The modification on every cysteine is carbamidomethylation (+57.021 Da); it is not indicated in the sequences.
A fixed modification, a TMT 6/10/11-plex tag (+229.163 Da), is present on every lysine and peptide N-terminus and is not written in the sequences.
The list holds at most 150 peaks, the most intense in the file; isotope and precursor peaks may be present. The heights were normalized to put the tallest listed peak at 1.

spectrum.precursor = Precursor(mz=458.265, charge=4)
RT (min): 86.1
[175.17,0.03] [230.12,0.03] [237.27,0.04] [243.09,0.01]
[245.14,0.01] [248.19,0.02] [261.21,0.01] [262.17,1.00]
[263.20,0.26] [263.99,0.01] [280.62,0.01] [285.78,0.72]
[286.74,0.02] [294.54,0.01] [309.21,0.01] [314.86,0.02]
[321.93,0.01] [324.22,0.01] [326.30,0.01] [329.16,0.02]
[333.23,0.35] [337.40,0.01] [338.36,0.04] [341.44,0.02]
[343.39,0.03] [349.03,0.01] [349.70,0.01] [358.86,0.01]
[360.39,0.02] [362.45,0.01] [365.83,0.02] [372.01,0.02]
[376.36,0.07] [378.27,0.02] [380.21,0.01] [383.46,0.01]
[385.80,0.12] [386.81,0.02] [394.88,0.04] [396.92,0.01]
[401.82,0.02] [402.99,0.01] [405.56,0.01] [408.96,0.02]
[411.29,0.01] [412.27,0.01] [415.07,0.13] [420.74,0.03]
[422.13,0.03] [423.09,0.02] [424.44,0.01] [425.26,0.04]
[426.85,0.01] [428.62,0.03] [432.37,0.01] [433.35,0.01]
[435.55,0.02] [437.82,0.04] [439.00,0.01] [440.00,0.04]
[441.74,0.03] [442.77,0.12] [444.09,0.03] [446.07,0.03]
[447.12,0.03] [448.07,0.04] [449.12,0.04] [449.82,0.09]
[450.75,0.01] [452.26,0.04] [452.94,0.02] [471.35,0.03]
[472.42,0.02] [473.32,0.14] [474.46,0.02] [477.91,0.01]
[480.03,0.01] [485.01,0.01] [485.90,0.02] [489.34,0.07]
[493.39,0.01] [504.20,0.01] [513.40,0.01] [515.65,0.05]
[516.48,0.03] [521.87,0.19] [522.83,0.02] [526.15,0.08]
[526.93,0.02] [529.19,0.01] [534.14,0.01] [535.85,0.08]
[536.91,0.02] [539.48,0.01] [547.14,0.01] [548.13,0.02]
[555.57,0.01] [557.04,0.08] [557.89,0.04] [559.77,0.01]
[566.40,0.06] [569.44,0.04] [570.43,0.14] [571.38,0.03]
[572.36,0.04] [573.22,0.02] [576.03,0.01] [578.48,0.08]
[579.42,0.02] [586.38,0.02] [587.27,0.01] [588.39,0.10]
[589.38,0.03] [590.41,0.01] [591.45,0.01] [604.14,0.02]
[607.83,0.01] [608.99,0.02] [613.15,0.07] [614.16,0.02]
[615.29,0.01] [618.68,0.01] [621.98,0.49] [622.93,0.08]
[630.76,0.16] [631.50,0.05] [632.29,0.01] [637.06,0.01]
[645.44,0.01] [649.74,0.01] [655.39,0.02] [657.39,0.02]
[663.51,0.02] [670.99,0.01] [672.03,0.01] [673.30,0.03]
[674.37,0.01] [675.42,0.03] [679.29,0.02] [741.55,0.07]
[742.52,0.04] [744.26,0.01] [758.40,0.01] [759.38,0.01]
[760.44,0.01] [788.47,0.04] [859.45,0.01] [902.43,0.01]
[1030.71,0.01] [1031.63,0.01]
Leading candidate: TASVSINQTEPPK
Confidence: 99%
Mods: only the fixed ones
Chemical formula: C74[13C]8H138N18[15N]2O26
Explained intensity: 37%
Bonds covered: 8 of 12
Protein match: Ephrin type-A receptor 2 (EPHA2, P29317)
Taxon: Homo sapiens
Order not fixed by the main ion series: T1-S3, N7-T9
Annotated peaks: 285.78 -> y3++ | 376.36 -> y1 | 385.80 -> b6-H2O++ | 442.77 -> b7-H2O++ | 471.35 -> b3-H2O | 473.32 -> y2 | 474.46 -> y2 isotope | 489.34 -> b3 | 521.87 -> y7++ | 566.40 -> b9++ | 570.43 -> y3 | 571.38 -> y3 isotope | 578.48 -> y8++ | 588.39 -> b4 | 589.38 -> b4 isotope | 621.98 -> y9++ | 630.76 -> b10++ | 657.39 -> b5-H2O | 675.42 -> b5 | 788.47 -> b6

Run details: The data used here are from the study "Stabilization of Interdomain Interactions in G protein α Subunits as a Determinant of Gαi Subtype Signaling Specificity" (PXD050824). In terms of species, the sample is from Homo sapiens. Enzyme used for proteolysis: trypsin. Tandem mass spectra were obtained on Orbitrap Fusion by means of CID fragmentation. MS2 resolution: low (0.5 m/z tolerance).